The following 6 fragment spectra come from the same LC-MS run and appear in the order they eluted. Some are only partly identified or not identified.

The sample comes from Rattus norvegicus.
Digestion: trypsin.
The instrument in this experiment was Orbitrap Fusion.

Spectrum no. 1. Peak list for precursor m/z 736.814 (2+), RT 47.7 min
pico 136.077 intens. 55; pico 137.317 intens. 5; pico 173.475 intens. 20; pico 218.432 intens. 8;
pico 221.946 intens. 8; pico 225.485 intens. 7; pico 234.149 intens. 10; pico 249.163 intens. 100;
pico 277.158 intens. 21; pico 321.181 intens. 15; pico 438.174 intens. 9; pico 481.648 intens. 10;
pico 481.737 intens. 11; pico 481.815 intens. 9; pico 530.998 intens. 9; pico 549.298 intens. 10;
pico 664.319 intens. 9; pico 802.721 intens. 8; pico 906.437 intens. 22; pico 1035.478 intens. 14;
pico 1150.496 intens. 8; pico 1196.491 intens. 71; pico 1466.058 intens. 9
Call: YIC[+58.0055]ENQDS[+27.9949]ISSK (confidence 85%)
Bond coverage: 7 of 11
Matched peaks:
- Imm-Y, 136.077
- y2, 234.149
- a2, 249.163
- b2, 277.158
- y3, 321.181
- b3, 438.174
- y5, 549.298
- y6, 664.319
- y8, 906.437
- y9, 1035.478
- y10, 1196.491

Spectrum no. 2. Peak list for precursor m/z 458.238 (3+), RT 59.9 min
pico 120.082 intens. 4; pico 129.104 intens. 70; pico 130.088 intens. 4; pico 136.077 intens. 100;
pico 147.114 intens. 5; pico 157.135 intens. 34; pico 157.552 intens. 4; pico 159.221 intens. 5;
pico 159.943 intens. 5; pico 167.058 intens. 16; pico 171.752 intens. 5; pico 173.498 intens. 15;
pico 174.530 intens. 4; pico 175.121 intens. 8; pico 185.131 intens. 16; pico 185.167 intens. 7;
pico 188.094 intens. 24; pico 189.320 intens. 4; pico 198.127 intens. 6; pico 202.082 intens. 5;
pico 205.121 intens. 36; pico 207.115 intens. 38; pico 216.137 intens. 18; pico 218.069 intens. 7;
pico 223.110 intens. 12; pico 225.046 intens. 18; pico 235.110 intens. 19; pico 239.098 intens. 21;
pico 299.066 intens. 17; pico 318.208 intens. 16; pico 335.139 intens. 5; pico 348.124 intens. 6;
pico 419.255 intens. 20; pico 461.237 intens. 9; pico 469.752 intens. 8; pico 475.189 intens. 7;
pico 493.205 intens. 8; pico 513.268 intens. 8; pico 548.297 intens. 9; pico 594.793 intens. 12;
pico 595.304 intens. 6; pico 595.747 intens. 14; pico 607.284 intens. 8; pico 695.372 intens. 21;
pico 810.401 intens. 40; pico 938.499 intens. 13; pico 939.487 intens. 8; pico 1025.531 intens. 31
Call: not identified

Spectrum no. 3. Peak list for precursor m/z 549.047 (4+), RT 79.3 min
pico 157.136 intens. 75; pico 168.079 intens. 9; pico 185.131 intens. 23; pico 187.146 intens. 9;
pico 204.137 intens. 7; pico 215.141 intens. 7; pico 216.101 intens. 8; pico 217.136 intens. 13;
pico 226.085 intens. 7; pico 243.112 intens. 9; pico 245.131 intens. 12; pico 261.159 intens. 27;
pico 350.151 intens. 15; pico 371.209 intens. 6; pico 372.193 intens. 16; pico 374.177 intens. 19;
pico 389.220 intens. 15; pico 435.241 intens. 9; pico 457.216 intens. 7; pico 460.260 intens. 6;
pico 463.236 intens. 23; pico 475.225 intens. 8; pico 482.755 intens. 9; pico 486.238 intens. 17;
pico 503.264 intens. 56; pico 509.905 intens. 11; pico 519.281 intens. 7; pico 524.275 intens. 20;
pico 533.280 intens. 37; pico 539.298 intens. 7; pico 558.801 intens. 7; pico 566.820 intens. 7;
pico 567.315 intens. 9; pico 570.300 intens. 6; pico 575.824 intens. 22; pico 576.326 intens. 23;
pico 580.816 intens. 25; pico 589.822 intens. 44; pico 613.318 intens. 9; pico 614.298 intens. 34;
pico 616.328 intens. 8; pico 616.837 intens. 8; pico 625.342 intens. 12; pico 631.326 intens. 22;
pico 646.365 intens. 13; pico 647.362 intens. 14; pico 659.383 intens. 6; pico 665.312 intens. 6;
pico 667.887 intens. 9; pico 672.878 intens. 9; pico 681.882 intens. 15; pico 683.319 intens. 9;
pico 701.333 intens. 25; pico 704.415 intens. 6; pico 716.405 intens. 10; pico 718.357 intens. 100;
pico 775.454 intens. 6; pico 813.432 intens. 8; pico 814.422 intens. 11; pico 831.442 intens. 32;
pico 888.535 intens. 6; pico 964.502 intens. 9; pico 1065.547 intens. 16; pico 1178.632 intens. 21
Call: ALPGHLK[+58.0055]PFETLLSQNQGGK (confidence 35%)
Matched peaks:
- a2, 157.136
- b2, 185.131
- int(TL-CO), 187.146
- y2, 204.137
- int(TL), 215.141
- int(SQ), 216.101
- int(PF-CO), 217.136
- int(QN), 243.112
- int(PF), 245.131
- y3, 261.159
- y4-H2O, 371.209
- y4-NH3, 372.193
- int(PFE), 374.177
- y4, 389.220
- int(PFET), 475.225
- y5-NH3, 486.238
- y5, 503.264
- y6-NH3, 614.298
- b11++, 625.342
- y6, 631.326
- b12-H2O++, 672.878
- b12++, 681.882
- y7-NH3, 701.333
- y7, 718.357
- b7, 775.454
- y8-H2O, 813.432
- y8-NH3, 814.422
- y8, 831.442

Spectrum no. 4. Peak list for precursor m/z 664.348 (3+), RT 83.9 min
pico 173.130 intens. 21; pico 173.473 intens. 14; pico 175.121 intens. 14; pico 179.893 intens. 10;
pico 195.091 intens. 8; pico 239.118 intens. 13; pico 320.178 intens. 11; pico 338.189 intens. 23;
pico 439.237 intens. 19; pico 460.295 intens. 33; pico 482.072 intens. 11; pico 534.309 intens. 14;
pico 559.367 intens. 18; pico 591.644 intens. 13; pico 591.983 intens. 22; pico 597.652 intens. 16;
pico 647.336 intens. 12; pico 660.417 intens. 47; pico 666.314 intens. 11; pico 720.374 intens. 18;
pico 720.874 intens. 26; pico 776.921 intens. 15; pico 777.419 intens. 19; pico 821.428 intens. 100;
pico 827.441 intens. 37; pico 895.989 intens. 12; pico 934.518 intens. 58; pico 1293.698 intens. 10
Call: SLHTLFGDK[+58.0055]LC[+58.0055]TVATLR (confidence 70%)
Matched peaks:
- a2, 173.130
- y1, 175.121
- int(HT), 239.118
- b3-H2O, 320.178
- b3, 338.189
- b4, 439.237
- y4, 460.295
- b5-H2O, 534.309
- y5, 559.367
- y15+++, 597.652
- y6, 660.417
- y12++, 720.374
- y12++ 13C, 720.874
- y13++, 776.921
- y13++ 13C, 777.419
- y7, 821.428
- y14++, 827.441
- y15++, 895.989
- y8, 934.518

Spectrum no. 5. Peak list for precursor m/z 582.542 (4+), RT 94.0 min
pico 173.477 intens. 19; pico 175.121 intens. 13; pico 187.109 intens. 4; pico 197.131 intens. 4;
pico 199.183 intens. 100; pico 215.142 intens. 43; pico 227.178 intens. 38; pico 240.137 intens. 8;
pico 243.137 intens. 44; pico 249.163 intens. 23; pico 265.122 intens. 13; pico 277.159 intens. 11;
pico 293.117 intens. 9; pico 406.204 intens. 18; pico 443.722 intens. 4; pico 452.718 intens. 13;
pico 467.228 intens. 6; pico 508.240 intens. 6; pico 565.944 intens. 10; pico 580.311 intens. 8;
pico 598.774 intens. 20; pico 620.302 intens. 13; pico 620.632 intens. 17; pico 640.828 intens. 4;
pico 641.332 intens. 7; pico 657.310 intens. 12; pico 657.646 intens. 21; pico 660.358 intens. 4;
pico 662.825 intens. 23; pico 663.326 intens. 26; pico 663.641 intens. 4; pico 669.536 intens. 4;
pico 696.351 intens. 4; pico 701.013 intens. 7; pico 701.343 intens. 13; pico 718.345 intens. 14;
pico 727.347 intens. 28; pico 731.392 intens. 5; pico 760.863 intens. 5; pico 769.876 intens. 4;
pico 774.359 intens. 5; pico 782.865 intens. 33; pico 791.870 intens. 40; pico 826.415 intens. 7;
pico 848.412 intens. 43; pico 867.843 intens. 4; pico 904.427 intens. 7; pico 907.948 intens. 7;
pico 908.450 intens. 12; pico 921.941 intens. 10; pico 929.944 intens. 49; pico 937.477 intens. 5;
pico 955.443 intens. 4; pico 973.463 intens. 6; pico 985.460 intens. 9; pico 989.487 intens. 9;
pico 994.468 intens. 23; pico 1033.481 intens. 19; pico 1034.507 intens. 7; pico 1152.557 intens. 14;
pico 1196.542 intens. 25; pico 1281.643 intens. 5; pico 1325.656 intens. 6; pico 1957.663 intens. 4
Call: unknown

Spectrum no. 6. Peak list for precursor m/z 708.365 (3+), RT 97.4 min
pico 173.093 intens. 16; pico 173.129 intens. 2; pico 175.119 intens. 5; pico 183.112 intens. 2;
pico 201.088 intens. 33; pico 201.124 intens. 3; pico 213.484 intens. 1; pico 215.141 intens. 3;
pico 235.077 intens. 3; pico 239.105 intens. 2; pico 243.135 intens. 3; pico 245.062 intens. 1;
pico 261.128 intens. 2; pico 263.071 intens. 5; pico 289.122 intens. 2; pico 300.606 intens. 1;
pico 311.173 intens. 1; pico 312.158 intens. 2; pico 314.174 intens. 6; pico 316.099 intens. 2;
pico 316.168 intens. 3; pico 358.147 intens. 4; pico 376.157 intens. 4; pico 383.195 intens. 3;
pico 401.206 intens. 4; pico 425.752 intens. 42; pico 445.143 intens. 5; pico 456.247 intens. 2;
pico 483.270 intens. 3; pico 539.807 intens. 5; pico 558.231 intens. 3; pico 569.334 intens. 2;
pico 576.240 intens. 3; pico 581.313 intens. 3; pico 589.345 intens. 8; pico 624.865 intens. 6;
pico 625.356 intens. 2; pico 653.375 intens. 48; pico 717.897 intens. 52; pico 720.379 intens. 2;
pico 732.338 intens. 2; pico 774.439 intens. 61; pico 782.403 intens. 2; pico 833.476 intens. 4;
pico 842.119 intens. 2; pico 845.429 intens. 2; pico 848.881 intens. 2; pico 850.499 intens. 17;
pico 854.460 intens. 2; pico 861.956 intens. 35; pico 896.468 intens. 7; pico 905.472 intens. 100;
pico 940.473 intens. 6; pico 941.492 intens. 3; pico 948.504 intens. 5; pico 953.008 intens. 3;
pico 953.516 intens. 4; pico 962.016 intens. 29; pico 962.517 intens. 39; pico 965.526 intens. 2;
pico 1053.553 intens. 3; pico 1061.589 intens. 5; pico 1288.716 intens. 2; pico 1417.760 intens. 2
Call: AEIS[+27.9949]M[+15.9949]LEGAVLDIRYGVSR (confidence 90%)
Bond coverage: 12 of 18
Matched peaks:
- a2, 173.093
- y1, 175.119
- b2, 201.088
- int(EI-CO), 215.141
- int(S[+27.9949]M[+15.9949]-CO), 235.077
- int(EI), 243.135
- int(S[+27.9949]M[+15.9949]-H2O), 245.062
- int(M[+15.9949]L), 261.128
- int(S[+27.9949]M[+15.9949]), 263.071
- b3, 314.174
- int(IS[+27.9949]M[+15.9949]-H2O), 358.147
- int(IS[+27.9949]M[+15.9949]), 376.157
- y7++, 425.752
- y8++, 483.270
- y9++, 539.807
- b5-H2O, 558.231
- b5, 576.240
- y5, 581.313
- y10++, 589.345
- y11++, 624.865
- y12++, 653.375
- y13++, 717.897
- y6-NH3, 720.379
- y14++, 774.439
- y7-NH3, 833.476
- y7, 850.499
- y16-H2O++, 896.468
- y16++, 905.472
- y8-NH3, 948.504
- y17-H2O++, 953.008
- y17-H2O++ 13C, 953.516
- y17++, 962.016
- y17++ 13C, 962.517
- y8, 965.526
- y9-NH3, 1061.589
- y12-NH3, 1288.716
- y13-NH3, 1417.760